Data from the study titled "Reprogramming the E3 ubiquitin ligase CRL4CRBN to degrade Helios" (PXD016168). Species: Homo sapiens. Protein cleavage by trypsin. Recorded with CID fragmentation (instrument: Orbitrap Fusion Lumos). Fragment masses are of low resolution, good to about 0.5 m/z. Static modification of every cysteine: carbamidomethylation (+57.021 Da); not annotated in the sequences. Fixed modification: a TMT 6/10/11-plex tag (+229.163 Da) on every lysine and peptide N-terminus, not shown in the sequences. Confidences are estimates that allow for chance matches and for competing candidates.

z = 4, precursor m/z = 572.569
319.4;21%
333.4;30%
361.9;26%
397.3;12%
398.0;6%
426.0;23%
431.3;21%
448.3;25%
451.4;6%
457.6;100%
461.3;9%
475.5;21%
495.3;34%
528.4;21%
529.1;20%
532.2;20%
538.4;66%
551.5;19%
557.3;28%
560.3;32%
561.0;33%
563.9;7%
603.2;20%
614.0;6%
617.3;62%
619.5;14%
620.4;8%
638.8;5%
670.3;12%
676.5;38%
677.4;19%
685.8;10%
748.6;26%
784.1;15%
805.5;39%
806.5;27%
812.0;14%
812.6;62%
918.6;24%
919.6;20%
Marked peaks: 457.6 [b13^3] | 538.4 [b15^3] | 617.3 [b12^2] | 805.5 [y7] | 676.5 [y6] | 495.3 [b14^3] | 560.3 [b11^2] | 333.4 [b5^2] | 557.3 [b16^3] | 361.9 [b6^2] | 918.6 [y8] | 426.0 [b8^2] | 475.5 [b9^2] | 528.4 [b4] | 431.3 [b3] | 532.2 [b10^2 or b15-H2O^3] | 551.5 [b11-H2O^2] | 677.4 [y6 M+1] | 619.5 [y5] | 812.0 [y16^2] | 397.3 [b7^2] | 685.8 [b13^2]
Match: SGGPHGAGVLGLHLEGPFISR - secure, 99%
Modified residues: only the fixed ones | Calculated mass: 2286.2436 Da | Intensity explained: 67% | Backbone bonds with an ion: 13 of 20 | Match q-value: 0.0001